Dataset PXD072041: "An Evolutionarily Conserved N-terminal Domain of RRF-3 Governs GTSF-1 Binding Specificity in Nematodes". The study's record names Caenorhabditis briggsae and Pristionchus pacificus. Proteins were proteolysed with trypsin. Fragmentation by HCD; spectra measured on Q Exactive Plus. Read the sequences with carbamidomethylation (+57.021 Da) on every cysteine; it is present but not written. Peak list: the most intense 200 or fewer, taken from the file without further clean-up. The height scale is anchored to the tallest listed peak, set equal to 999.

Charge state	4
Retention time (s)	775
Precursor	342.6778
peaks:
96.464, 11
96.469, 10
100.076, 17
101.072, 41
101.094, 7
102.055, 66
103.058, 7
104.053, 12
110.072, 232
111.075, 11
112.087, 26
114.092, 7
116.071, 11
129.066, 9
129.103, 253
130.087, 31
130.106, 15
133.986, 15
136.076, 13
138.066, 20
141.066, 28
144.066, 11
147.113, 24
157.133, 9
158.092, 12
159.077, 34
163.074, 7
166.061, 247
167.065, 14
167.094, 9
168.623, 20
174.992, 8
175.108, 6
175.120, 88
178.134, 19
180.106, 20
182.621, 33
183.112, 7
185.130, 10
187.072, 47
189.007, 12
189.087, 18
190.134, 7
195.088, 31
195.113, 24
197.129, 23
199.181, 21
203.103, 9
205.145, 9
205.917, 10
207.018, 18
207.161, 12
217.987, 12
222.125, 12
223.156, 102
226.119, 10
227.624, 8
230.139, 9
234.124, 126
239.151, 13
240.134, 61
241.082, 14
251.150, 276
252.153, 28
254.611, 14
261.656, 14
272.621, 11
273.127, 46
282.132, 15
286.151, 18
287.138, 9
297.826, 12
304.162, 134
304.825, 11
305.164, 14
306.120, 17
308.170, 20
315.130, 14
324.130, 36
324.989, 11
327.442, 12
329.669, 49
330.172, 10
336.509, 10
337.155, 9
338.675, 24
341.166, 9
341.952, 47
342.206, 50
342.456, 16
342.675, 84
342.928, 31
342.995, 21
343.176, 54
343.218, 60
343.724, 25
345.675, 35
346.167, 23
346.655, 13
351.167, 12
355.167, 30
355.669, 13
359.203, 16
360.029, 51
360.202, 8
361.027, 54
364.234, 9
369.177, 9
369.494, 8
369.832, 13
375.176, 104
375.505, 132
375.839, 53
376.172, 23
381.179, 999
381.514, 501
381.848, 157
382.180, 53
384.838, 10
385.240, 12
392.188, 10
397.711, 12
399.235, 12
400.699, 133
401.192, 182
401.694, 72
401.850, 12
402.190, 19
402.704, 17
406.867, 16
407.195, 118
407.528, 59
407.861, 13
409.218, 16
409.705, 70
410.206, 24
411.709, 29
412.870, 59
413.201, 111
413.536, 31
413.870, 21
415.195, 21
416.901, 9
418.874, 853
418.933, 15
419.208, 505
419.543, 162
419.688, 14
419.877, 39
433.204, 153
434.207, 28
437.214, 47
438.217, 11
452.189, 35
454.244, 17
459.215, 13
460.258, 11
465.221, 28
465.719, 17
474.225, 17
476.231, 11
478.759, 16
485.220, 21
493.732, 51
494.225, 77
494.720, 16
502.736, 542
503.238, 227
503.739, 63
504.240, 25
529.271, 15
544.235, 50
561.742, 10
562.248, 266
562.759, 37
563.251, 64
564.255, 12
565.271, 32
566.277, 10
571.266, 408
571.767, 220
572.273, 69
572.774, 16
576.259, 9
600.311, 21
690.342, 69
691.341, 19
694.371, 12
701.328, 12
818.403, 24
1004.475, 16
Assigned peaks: 175.120 is y1, 304.162 is y2, 433.204 is y3, 562.248 is y4, 690.342 is y5, 345.675 is y5++, 818.403 is y6, 409.705 is y6++, 474.225 is y7++, 502.736 is y8++, 571.266 is y9++, 381.179 is y9+++, 418.874 is y10+++, 364.234 is b3, 182.621 is b3++, 158.092 is y1-NH3, 286.151 is y2-H2O, 287.138 is y2-NH3, 415.195 is y3-H2O, 544.235 is y4-H2O, 272.621 is y4-H2O++, 400.699 is y6-H2O++, 401.192 is y6-NH3++, 465.221 is y7-H2O++, 493.732 is y8-H2O++, 494.225 is y8-NH3++, 199.181 is a2, 159.077 is GE-CO internal, 167.094 is HG-CO internal, 187.072 is GE internal, 195.088 is HG internal, 223.156 is IH-CO internal, 251.150 is IH internal, 306.120 is HGE-H2O internal, 308.170 is IHG internal, 315.130 is GEQ internal, 324.130 is HGE internal, 437.214 is IHGE internal, 452.189 is HGEQ internal, 101.072 is Imm-Q, 102.055 is Imm-E, 110.072 is Imm-H, 112.087 is Imm-R-NH3, 103.058 is Imm-E M+1, 111.075 is Imm-H M+1, 252.153 is IH internal M+1, 305.164 is y2 M+1, 381.514 is y9+++ M+1, 381.848 is y9+++ M+2, 382.180 is y9+++ M+3, 401.694 is y6-NH3++ M+1, 410.206 is y6++ M+1, 419.208 is y10+++ M+1, 419.543 is y10+++ M+2, 419.877 is y10+++ M+3, 434.207 is y3 M+1, 438.217 is IHGE internal M+1, 465.719 is y7-H2O++ M+1, 503.238 is y8++ M+1, 503.739 is y8++ M+2, 504.240 is y8++ M+3, 563.251 is y4 M+1, 564.255 is y4 M+2, 571.767 is y9++ M+1, 572.273 is y9++ M+2, 572.774 is y9++ M+3, 691.341 is y5 M+1
Assignment: IIHGEQKEEER, very strong, 99%
Molecular formula: C57H94N18O21 | Calculated mass: 1366.6841 Da | Share of listed intensity explained: 70% | Bonds covered: 10 of 10 | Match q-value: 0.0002 | From protein: Uncharacterized protein (WBGene00276830, A0A2A6D093) | Protein positions: 210-220 | Protein's organism: Pristionchus pacificus